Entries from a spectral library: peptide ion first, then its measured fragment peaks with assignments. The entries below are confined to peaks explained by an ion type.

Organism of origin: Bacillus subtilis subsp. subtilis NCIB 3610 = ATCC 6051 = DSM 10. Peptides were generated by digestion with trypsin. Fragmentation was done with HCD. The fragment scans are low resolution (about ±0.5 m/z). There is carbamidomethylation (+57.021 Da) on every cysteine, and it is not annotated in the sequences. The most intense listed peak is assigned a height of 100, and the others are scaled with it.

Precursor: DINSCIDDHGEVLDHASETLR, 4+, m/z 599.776
peak(201.11, 100) a2
peak(407.21, 14) y7^2+
peak(565.26, 7) y15^3+
peak(571.03, 10) y10^2+
peak(572.29, 7) b5-H2O
peak(605.19, 20) y5
peak(606.36, 6) y5 iso1
peak(676.23, 20) y6
peak(677.18, 10) y6 iso1
peak(685.35, 19) y18^3+ or b6-H2O
peak(723.40, 15) y19^3+ or y13-H2O^2+
peak(732.44, 11) y13^2+
peak(790.27, 34) y14^2+
peak(800.25, 6) b7-H2O
peak(813.37, 20) y7
peak(847.46, 12) y15^2+
peak(928.33, 8) y8
peak(984.01, 8) y17^2+
peak(1004.46, 9) b18^2+
Posterior probability: 99%

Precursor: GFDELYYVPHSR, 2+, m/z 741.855
peak(205.17, 17) b2
peak(262.03, 11) y2
peak(320.18, 35) b3
peak(382.16, 5) y3-NH3
peak(399.25, 5) y3
peak(421.14, 8) a4
peak(449.09, 15) b4
peak(461.26, 7) y7^2+
peak(478.15, 4) y4-H2O
peak(479.15, 21) y4-NH3
peak(480.13, 8) y4-NH3 iso1
peak(496.19, 100) y4
peak(534.12, 7) a5
peak(562.17, 6) b5
peak(578.24, 5) y5-NH3
peak(595.29, 29) y5
peak(725.27, 5) b6
peak(758.31, 48) y6
peak(921.36, 43) y7
peak(1034.41, 9) y8
Posterior probability: 99%

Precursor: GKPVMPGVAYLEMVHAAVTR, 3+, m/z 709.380
peak(276.16, 8) y2
peak(328.07, 34) y6^2+
peak(357.22, 9) y3-H2O
peak(375.21, 8) y3
peak(446.15, 13) y4
peak(513.26, 10) b5
peak(517.20, 16) y5
peak(654.27, 27) y6
peak(655.22, 13) y6 iso1
peak(680.92, 14) y12^2+
peak(730.24, 8) y13^2+
peak(753.17, 10) y7
peak(759.01, 10) y14^2+
peak(807.82, 100) y15^2+
peak(873.40, 32) y16^2+
peak(884.39, 13) y8
peak(885.37, 9) y8 iso1
peak(1013.50, 15) y9
peak(1014.49, 12) y9 iso1
peak(1126.59, 10) y10
Posterior probability: 99%

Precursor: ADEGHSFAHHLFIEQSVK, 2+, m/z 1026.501
peak(246.11, 49) y2
peak(333.07, 60) y3
peak(443.18, 31) y4-H2O
peak(444.15, 41) y4-NH3
peak(461.19, 54) y4
peak(482.15, 91) a5
peak(510.11, 76) b5
peak(569.10, 25) a6
peak(579.10, 41) b6-H2O
peak(590.18, 87) y5
peak(597.15, 86) b6
peak(703.38, 71) y6
peak(726.22, 64) b7-H2O
peak(815.16, 77) b8
peak(850.30, 78) y7
peak(869.02, 33) y15^2+
peak(1017.69, 97) prec-H2O^2+
peak(1089.44, 39) b10
peak(1100.49, 100) y9
peak(1101.37, 25) y9 iso1
Posterior probability: 99%